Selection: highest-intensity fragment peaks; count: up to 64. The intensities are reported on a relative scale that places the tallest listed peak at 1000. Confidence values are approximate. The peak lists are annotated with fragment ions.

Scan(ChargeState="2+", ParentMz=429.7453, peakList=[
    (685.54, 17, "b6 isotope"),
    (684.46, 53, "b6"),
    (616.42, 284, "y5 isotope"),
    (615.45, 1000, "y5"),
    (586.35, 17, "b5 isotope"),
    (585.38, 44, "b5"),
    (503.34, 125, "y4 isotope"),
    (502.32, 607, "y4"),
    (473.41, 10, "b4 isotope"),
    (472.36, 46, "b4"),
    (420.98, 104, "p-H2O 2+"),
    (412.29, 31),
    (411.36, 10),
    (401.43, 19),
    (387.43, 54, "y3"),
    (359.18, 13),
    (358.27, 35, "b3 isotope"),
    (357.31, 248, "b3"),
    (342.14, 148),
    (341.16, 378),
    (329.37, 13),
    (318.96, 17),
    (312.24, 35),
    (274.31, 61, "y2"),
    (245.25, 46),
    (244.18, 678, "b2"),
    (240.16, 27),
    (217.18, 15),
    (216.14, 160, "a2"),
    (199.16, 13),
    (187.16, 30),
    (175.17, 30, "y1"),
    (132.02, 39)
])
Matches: {"GWLDIVR": "99%"}
Modified residues: none
Chemical formula: C40H63N11O10
Stretches of unproven order: G1-W2

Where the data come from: Species in the dataset: Bathymodiolus thermophilus and Bathymodiolus azoricus. Recorded for this sample: material: gill tissue. The peptides come from proteins digested with trypsin. Fragments were measured at unit resolution, so match them within 0.5 m/z.